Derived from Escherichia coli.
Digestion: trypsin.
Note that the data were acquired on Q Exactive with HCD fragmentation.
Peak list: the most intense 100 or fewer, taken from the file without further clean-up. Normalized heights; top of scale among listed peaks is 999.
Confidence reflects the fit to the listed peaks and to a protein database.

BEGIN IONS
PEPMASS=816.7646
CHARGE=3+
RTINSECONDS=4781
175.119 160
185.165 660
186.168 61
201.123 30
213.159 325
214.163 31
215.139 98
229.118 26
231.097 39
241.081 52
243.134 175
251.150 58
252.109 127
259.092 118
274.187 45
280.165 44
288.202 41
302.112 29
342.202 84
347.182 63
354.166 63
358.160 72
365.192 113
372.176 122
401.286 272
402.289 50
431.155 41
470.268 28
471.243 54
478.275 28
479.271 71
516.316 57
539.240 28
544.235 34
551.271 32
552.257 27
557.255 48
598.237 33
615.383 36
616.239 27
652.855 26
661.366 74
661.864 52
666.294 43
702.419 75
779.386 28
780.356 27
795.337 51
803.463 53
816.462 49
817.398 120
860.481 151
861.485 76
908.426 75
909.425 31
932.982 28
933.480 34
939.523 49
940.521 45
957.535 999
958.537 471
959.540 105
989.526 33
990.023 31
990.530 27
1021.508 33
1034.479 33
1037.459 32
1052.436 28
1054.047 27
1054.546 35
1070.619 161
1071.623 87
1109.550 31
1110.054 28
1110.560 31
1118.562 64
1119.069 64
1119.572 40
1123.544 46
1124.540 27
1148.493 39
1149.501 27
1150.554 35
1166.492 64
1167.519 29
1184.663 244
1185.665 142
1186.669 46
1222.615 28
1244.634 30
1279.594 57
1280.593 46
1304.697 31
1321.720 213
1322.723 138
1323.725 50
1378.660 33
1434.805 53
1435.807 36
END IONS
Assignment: VLEELEDWLHNLPGTSVDILR 99%
Modified residues: none | Elemental formula: C110H174N28O35 | Monoisotopic mass: 2447.2696 Da | Precursor mass error: +1.0 ppm | Matched intensity: 85% | Bond coverage: 17 of 20 | Protein match: Protein YeeZ (yeeZ, P0AD13) | Protein positions: 138-158 | Order not fixed by the main ion series: V1-L2, E6-W8
Assigned peaks: [(175.119, "y1+"), (185.165, "a2+"), (186.168, "a2+ isotope"), (201.123, "int. DI-CO"), (213.159, "b2+"), (214.163, "b2+ isotope"), (215.139, "int. LE-CO"), (229.118, "int. DI"), (231.097, "int. EE-CO"), (241.081, "int. EE-H2O"), (243.134, "int. LE"), (251.150, "int. LH"), (252.109, "int. HN"), (259.092, "int. EE"), (288.202, "y2+"), (302.112, "int. DW"), (342.202, "b3+"), (354.166, "int. LEE-H2O"), (358.160, "int. LED"), (365.192, "int. LHN"), (372.176, "int. LEE"), (401.286, "y3+"), (402.289, "y3+ isotope"), (431.155, "int. EDW"), (470.268, "y9-H2O++"), (471.243, "b4+"), (478.275, "int. LHNL"), (479.271, "y9++"), (516.316, "y4+"), (551.271, "int. WLHN"), (552.257, "int. DWLH"), (557.255, "int. PGTSVD"), (615.383, "y5+"), (652.855, "y12-NH3++"), (661.366, "y12++"), (661.864, "y12++ isotope"), (702.419, "y6+"), (803.463, "y7+"), (860.481, "y8+"), (861.485, "y8+ isotope"), (932.982, "y16++"), (933.480, "y16++ isotope"), (939.523, "y9-H2O+"), (940.521, "y9-H2O+ isotope"), (957.535, "y9+"), (958.537, "y9+ isotope"), (959.540, "y9+ 2nd isotope"), (989.526, "y17++"), (990.023, "y17++ isotope"), (990.530, "y17++ 2nd isotope"), (1054.047, "y18++"), (1054.546, "y18++ isotope"), (1070.619, "y10+"), (1071.623, "y10+ isotope"), (1109.550, "b9-H2O+"), (1110.560, "b9-H2O+ isotope"), (1118.562, "y19++"), (1119.069, "y19++ isotope"), (1119.572, "y19++ 2nd isotope"), (1184.663, "y11+"), (1185.665, "y11+ isotope"), (1186.669, "y11+ 2nd isotope"), (1304.697, "y12-NH3+"), (1321.720, "y12+"), (1322.723, "y12+ isotope"), (1323.725, "y12+ 2nd isotope"), (1378.660, "b11+"), (1434.805, "y13+"), (1435.807, "y13+ isotope")]